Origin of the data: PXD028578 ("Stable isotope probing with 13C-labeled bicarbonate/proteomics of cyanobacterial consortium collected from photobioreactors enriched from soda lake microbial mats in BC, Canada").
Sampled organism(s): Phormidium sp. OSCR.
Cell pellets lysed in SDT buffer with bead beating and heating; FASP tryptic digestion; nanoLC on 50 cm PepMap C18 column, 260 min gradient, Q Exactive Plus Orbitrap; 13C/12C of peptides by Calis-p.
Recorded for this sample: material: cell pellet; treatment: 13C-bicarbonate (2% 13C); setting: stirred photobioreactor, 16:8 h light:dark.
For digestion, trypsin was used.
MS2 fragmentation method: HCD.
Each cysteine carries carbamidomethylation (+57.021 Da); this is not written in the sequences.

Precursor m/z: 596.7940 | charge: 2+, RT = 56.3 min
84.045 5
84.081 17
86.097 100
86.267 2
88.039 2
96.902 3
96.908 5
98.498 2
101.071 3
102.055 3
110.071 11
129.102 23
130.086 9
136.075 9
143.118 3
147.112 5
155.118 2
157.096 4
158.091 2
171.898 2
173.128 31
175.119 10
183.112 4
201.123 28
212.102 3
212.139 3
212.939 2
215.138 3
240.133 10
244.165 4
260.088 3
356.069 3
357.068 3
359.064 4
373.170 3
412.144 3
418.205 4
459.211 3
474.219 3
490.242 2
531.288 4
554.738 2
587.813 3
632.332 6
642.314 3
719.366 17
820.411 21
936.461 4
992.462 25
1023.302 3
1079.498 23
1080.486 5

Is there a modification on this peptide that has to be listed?
Negative.

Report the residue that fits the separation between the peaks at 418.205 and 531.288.
It works out to 113.083, which fits leucine or isoleucine (L/I) (residue mass 113.084).

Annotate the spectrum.
175.119	y1 +R
418.205	y3 +QD
531.288	y4 +L
632.332	y5 +T
719.366	y6 +S
820.411	y7 +T
992.462	y9 +GD
1079.498	y10 +S
201.123	b2 +IS
373.170	b4 +GD
474.219	b5 +T
158.091	y1-NH3
183.112	b2-H2O
240.133	b3-H2O
173.128	a2
215.138	int TL
260.088	int SGD
84.045	imm. Q-NH3
86.097	imm. L/I
88.039	imm. D
101.071	imm. Q

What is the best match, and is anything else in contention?
* ISGDTSTLQDR (confident)